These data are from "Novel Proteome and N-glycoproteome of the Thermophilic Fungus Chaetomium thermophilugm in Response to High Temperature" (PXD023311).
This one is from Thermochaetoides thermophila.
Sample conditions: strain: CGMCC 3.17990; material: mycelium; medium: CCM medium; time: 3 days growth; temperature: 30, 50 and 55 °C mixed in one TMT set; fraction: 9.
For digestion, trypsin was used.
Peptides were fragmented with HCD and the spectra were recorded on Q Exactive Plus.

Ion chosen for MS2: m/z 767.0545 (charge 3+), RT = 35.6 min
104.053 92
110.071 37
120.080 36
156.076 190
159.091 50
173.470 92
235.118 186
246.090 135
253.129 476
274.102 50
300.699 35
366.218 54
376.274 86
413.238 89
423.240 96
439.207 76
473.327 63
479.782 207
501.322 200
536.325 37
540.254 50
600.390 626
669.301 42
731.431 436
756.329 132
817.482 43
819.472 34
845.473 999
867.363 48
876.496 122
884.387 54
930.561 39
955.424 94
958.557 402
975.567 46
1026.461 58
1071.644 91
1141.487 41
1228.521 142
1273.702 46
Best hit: (tmt)-GTIVMNLLSDAAQSETWPH
Probability: 0.99
PTMs: a TMT 6/10/11-plex tag on the N-terminus
Precursor mass error: -4.4 ppm
Cleavages seen: 16 of 18
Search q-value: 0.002
Protein match: Ketol-acid reductoisomerase, mitochondrial (CTHT_0051680, G0SDG3)
Organism: Chaetomium thermophilum
Measured neutral mass: 2298.142 Da
Specificity: one end was not made by the enzyme
Order taken from the database: G1-I3
Peak annotations:
104.053 92 M immonium
110.071 37 H immonium
120.080 36 n/a
156.076 190 y1
159.091 50 W immonium
173.470 92 n/a
235.118 186 y2-H2O
246.090 135 internal MN
253.129 476 y2
274.102 50 internal SDA
300.699 35 n/a
366.218 54 n/a
376.274 86 n/a
413.238 89 n/a
423.240 96 n/a
439.207 76 y3
473.327 63 a3
479.782 207 n/a
501.322 200 b3
536.325 37 n/a
540.254 50 y4
600.390 626 b4
669.301 42 y5
731.431 436 b5
756.329 132 y6
817.482 43 a6
819.472 34 n/a
845.473 999 b6
867.363 48 y7-NH3
876.496 122 n/a
884.387 54 y7
930.561 39 a7
955.424 94 y8
958.557 402 b7
975.567 46 n/a
1026.461 58 y9
1071.644 91 b8
1141.487 41 y10
1228.521 142 y11
1273.702 46 b10